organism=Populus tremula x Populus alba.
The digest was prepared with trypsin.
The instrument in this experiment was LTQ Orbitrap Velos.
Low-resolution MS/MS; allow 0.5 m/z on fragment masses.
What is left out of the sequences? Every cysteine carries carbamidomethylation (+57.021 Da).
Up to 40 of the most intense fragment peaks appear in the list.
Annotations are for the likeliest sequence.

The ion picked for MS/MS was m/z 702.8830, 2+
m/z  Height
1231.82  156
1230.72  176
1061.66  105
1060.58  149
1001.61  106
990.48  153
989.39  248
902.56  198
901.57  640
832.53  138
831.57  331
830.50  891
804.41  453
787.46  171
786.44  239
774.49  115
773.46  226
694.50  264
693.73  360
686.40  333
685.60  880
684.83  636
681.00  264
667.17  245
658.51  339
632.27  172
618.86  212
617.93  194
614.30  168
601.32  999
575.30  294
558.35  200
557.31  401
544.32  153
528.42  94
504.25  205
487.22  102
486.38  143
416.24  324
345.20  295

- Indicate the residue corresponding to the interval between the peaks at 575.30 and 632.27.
  The gap comes to 56.97. The residue that fits is glycine (G), residue mass 57.02.

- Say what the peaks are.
  601.32 (y6), 830.50 (y9), 901.57 (y10), 804.41 (b9), 557.31 (b6-H2O), 693.73 (precursor-H2O++), 831.57 (y9 isotope), 416.24 (y4), 345.20 (y3), 575.30 (b6), 989.39 (b11), 786.44 (b9-H2O), 773.46 (y8), 504.25 (b5), 902.56 (y10 isotope), 1230.72 (b14), 632.27 (b7), 614.30 (b7-H2O), 1231.82 (b14 isotope), 990.48 (b11 isotope), 544.32 (y5), 1060.58 (b12), 486.38 (b5-H2O), 774.49 (y8 isotope), 1061.66 (b12 isotope)

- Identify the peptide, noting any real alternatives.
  {"GTVFVAGATGQAGIR": "secure, 99%"}

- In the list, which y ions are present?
  y3, y4, y5, y6, y8, y9 and y10.

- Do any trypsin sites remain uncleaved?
  No missed sites.

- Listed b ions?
  b5, b6, b7, b9, b11, b12 and b14.